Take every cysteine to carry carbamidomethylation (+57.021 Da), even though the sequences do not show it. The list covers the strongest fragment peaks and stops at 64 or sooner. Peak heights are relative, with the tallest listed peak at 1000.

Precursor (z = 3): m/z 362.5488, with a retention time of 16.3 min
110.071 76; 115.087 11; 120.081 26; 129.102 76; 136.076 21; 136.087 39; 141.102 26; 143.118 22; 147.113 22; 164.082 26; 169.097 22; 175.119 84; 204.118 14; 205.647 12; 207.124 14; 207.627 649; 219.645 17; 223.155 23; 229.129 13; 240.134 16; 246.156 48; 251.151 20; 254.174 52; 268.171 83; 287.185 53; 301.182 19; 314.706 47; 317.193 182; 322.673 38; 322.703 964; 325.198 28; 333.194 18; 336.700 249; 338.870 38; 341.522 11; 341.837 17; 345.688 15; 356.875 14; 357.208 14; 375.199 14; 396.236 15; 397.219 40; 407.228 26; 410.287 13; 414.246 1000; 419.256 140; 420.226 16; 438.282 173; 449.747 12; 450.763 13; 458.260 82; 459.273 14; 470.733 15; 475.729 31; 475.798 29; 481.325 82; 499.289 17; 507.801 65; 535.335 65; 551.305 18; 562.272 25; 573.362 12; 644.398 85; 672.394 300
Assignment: APRLPHPAAR - 0.99
Molecular formula: C48H80N18O11; Monoisotopic mass: 1084.6254 Da; Precursor mass error: -0.8 ppm; Order not fixed by the main ion series: none
Fragment ions: y4 (414.246) | y4²⁺ (207.627) | b6 (672.394) | b6²⁺ (336.700) | y3 (317.193) | b4 (438.282) | a6 (644.398) | y1 (175.119) | b5²⁺ (268.171) | imm H (110.071) | y9²⁺ (507.801) | b5 (535.335) | y2 (246.156) | y4-NH3 (397.219) | y9³⁺ (338.870) | b3 (325.198) | a2 (141.102) | b2 (169.097) | y5 (551.305) | b4²⁺ (219.645) | y9-NH3²⁺ (499.289) | internal PAA (240.134) | y4-H2O (396.236) | y8²⁺ (459.273) | prec-NH3³⁺ iso1 (357.208) | prec-NH3³⁺ (356.875) | a4 (410.287) | y8-NH3²⁺ (450.763) | y2-NH3 (229.129)

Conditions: Recorded for this sample: run type: standard. Fragmentation type: HCD. No biological sample was used; the peptides were synthesised.